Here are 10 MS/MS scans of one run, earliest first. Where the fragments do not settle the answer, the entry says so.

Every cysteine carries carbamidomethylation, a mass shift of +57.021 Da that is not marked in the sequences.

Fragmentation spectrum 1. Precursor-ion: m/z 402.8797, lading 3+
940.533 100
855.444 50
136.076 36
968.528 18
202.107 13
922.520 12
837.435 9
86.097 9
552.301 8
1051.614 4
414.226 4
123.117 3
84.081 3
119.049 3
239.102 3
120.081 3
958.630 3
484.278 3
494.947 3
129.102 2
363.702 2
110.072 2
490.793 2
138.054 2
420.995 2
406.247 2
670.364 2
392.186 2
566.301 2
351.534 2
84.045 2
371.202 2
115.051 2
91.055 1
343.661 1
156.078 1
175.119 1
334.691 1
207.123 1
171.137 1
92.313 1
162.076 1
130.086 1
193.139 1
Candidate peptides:
  ELRDRANIYG, 99%
Ions assigned: Imm-E-H2O = 84.05 | Imm-L/I = 86.10 | Imm-Y = 136.08 | y2 = 239.10 | b6++ = 371.20 | b9++ = 566.30 | b5 = 670.36 | b7-H2O = 837.44 | b7 = 855.44 | a8 = 940.53 | b8 = 968.53

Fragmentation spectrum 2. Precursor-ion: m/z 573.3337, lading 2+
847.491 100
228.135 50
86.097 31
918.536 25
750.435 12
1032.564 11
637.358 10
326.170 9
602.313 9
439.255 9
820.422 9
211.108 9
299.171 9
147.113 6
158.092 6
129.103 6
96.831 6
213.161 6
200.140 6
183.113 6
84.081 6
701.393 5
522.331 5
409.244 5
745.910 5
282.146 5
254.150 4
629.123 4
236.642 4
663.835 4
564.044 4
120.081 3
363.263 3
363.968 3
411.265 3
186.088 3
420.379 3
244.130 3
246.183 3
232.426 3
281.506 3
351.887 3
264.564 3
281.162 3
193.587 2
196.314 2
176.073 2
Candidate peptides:
  LNAPLDIYVK, 99%
Ions assigned: Imm-K-NH3 = 84.08 | Imm-L/I = 86.10 | y1-H2O = 129.10 | y1 = 147.11 | internal NA-CO = 158.09 | internal NA = 186.09 | a2 = 200.14 | b2-NH3 = 211.11 | b2 = 228.14 | y2 = 246.18 | b3-H2O = 281.16 | b3-NH3 = 282.15 | b3 = 299.17 | internal PLD = 326.17 | y3 = 409.24 | internal PLDI = 439.26 | y4 = 522.33 | y5 = 637.36 | y6 = 750.44 | y7 = 847.49 | y8 = 918.54 | y9 = 1032.56

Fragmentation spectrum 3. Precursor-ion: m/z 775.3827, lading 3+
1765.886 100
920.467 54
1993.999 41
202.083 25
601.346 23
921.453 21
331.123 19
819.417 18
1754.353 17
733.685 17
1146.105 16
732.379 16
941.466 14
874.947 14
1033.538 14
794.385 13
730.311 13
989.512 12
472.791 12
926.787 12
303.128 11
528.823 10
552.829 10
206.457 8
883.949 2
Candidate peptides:
  SNELDPVNHGDLITSMGQLQR, 90%
Ions assigned: b2 = 202.08 | a3 = 303.13 | b3 = 331.12 | y5 = 601.35 | y6 = 732.38 | y7 = 819.42 | y16-NH3++ = 874.95 | y8 = 920.47 | y9 = 1033.54 | y16 = 1765.89 | y18 = 1994.00

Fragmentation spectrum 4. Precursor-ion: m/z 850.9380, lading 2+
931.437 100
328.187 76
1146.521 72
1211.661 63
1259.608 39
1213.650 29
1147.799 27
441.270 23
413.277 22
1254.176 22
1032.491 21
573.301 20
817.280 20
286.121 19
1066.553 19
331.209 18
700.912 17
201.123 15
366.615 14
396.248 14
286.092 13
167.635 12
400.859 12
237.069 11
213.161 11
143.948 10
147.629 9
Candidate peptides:
  VLDIINSPEM[Oxidation]QNGVR, 90%
Ions assigned: b2 = 213.16 | b3 = 328.19 | y3 = 331.21 | a4 = 413.28 | b4 = 441.27

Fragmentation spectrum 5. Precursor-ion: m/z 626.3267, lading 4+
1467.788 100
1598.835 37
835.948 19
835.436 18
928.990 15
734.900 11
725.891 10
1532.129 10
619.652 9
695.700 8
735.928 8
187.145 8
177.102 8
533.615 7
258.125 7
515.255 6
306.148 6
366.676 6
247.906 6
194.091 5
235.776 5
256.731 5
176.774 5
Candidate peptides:
  GFTIDLWAMPVQRPYNPNARR, 30%
  GFTLDLWAMPVQRPYNPNARR, 30%
Leucine and isoleucine cannot be told apart here.
Ions assigned, taking the likeliest candidate: a2 = 177.10 | internal WA = 258.13 | b3 = 306.15 | y13+++ = 533.62 | y12-NH3++ = 725.89 | y14++ = 835.44 | y12 = 1467.79 | y13 = 1598.84

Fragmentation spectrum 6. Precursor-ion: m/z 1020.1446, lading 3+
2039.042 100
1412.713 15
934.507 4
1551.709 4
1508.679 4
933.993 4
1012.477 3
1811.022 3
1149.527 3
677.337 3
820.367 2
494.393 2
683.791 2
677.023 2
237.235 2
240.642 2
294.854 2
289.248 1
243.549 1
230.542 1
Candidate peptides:
  RFDETGNSQIMVEPVEDVTAYGVVDCK, 60%
Ions assigned: y6 = 677.34 | b7 = 820.37 | y9 = 1012.48 | y14 = 1551.71

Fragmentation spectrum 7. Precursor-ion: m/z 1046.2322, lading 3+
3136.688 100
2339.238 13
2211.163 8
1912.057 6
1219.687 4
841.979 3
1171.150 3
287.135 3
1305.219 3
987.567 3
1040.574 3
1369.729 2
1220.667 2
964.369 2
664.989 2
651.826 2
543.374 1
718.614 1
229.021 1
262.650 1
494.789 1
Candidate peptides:
  SQAIEGLVKANDIDVPSALIDSEIDVLRR, 90%
Ions assigned: b3 = 287.14 | y4 = 543.37 | y15++ = 841.98 | y8 = 987.57 | precursor-NH3+++ = 1040.57 | y22++ = 1219.69 | y20 = 2211.16 | y21 = 2339.24 | precursor = 3136.69

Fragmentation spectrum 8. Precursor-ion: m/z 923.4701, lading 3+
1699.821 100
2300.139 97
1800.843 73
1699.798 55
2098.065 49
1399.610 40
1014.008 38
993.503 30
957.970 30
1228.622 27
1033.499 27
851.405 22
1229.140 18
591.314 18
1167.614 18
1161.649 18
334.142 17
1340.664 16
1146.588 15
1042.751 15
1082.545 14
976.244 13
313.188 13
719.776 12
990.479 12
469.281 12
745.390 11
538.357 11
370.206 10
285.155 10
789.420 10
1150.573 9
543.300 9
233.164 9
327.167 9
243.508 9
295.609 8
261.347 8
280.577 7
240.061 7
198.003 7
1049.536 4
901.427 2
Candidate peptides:
  ALQGVMAALLTPFDHQQQLDSESLR, 90%
Ions assigned: internal QGV = 285.16 | b3 = 313.19 | b4 = 370.21 | b5 = 469.28 | y5 = 591.31 | y17++ = 1014.01 | y18++ = 1049.54 | y20++ = 1150.57 | y22++ = 1228.62 | y11 = 1340.66 | y14 = 1699.80 | y15 = 1800.84 | y18 = 2098.07 | y20 = 2300.14

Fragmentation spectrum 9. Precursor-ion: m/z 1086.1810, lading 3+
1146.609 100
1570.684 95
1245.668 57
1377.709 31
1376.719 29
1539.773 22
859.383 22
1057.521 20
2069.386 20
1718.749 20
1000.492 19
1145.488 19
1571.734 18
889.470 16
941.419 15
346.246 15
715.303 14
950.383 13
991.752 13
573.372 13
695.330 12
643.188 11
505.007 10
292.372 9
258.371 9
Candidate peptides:
  GIMEGEYDHLPEQAFYMVGSIDEAVEKAK, 90%
Ions assigned: y3 = 346.25 | b15++ = 859.38 | y8 = 889.47 | b10 = 1145.49 | y11 = 1146.61 | y12 = 1245.67 | y13 = 1376.72 | y14 = 1539.77 | b14 = 1570.68

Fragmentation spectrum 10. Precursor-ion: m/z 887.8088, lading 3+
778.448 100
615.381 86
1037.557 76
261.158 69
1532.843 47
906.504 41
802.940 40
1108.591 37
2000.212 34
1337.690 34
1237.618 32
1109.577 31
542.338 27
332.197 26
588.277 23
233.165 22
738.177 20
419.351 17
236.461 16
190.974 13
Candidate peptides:
  FIAPLPFQNTPVVEAMQYGALLGGK, 90%
Ions assigned: a2 = 233.17 | b2 = 261.16 | b3 = 332.20 | b5 = 542.34 | internal PFQNT = 588.28 | y7 = 615.38 | y8 = 778.45 | y9 = 906.50 | y10 = 1037.56 | y11 = 1108.59 | y12 = 1237.62 | y15 = 1532.84

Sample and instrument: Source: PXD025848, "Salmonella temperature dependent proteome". Biological source: Salmonella enterica subsp. enterica serovar Typhimurium str. 14028S. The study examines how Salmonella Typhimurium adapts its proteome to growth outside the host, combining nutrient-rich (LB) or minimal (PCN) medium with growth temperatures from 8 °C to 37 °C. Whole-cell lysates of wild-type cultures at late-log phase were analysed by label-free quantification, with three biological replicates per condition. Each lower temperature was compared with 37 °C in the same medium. Experimental condition: strain: 14028s (NCTC 12023); genotype: wild type; material: whole cell lysate; treatment: growth temperature 20 °C; medium: LB medium. The digesting enzyme was trypsin. What were the spectra measured on? Q Exactive.